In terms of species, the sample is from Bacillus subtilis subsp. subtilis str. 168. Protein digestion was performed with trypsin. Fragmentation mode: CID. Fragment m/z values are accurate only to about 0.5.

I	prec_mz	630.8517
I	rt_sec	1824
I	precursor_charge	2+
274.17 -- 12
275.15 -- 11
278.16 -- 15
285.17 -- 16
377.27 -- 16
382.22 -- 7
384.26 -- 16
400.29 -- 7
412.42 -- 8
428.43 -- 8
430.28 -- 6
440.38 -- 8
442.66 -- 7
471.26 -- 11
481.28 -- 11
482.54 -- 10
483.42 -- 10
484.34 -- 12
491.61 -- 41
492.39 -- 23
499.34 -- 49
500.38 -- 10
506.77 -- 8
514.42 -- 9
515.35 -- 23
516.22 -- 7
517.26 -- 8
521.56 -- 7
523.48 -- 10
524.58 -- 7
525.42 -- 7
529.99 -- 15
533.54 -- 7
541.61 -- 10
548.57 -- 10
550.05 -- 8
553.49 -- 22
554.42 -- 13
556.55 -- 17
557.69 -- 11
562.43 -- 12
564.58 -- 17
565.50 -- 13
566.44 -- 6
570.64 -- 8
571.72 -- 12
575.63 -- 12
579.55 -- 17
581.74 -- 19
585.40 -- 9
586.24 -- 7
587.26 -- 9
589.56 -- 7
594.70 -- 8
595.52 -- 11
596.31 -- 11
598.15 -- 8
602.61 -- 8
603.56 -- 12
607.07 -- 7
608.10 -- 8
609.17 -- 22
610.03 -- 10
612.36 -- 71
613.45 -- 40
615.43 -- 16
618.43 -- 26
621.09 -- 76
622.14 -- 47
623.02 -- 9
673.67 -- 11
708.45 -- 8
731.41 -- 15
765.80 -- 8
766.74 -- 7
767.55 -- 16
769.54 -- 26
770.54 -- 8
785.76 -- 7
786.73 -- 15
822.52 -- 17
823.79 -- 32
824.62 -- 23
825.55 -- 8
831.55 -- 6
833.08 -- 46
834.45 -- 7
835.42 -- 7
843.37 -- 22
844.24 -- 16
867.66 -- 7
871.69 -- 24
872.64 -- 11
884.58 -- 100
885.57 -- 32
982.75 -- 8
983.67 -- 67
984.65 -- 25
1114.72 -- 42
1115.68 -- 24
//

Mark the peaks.
y(2) +MK (278.16), y(3) +V (377.27), y(4) +D (492.39), y(6) +SE (708.45), b(4) (440.38), b(5) +L (553.49), b(7) +SE (769.54), b(8) +D (884.58), b(9) +V (983.67), b(10) +M (1114.72), b(8)-NH3 (867.66), a(4) (412.42), a(5) (525.42), b(7) isotope (770.54), b(8) isotope (885.57), b(9) isotope (984.65), b(10) isotope (1115.68)

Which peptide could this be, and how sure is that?
RLAVLSEDVMK
Est. probability: 99%

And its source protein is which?
Phosphoglucomutase (pgcA, P18159), residues 560 to 570.